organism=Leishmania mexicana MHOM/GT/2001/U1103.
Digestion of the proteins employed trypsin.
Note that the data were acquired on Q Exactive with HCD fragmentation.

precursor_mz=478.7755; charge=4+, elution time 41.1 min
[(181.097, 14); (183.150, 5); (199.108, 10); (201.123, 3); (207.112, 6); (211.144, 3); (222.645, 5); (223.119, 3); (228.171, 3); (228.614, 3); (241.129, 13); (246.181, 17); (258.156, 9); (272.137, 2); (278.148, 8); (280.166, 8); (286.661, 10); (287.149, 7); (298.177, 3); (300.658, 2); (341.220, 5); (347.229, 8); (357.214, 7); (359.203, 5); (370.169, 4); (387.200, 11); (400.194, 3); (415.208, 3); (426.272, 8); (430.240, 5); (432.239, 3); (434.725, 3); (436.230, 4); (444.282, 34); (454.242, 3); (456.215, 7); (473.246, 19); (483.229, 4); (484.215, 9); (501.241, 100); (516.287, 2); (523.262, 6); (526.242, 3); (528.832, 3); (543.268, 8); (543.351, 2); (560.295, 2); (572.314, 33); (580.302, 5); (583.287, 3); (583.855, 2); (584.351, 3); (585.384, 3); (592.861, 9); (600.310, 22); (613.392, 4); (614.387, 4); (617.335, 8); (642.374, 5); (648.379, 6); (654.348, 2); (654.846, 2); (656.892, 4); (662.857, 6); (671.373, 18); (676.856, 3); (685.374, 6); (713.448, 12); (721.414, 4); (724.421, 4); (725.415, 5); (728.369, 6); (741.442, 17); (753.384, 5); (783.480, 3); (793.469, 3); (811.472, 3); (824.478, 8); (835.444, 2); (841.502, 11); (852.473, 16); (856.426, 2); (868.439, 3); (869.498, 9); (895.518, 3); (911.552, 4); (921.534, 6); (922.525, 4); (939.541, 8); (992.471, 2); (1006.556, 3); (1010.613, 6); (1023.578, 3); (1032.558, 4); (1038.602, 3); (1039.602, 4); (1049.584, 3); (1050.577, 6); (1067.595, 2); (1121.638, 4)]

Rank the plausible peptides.
- TRENVQQFRPLVPTVK	99%

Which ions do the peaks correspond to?
b4 at 501.24; y4 at 444.28; a5 at 572.31; b5 at 600.31; a4 at 473.25; y2 at 246.18; int(PT-H2O) at 181.10; b2-NH3 at 241.13; b3 at 387.20; int(PT) at 199.11; y10^2 at 592.86; b2 at 258.16; b4-NH3 at 484.22; y3 at 347.23; y4-H2O at 426.27; int(VPT-H2O) at 280.17; y11-NH3^2 at 648.38; b11^2 at 685.37; b6 at 728.37; y4^2 at 222.65; b9^2 at 580.30; a3 at 359.20; int(PL-CO) at 183.15; y11^2 at 656.89; b3-NH3 at 370.17; b4-H2O at 483.23; int(VPT) at 298.18; y9^2 at 528.83; int(QFR) at 432.24; y10-NH3^2 at 584.35; y2-H2O at 228.17; int(REN) at 400.19; b5-NH3 at 583.29; int(PL) at 211.14; b11-NH3^2 at 676.86; int(TV) at 201.12; int(QQFR) at 560.30; b7 at 856.43; b5^2 at 300.66; y5 at 543.35; y10-H2O^2 at 583.86

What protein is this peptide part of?
Dynein heavy chain (LMXM_36_0950, E9ASL5), residues 1010 to 1025.

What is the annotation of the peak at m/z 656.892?
m/z 656.892 is y11^2: the last 11 residues (QQFRPLVPTVK), charge 2+.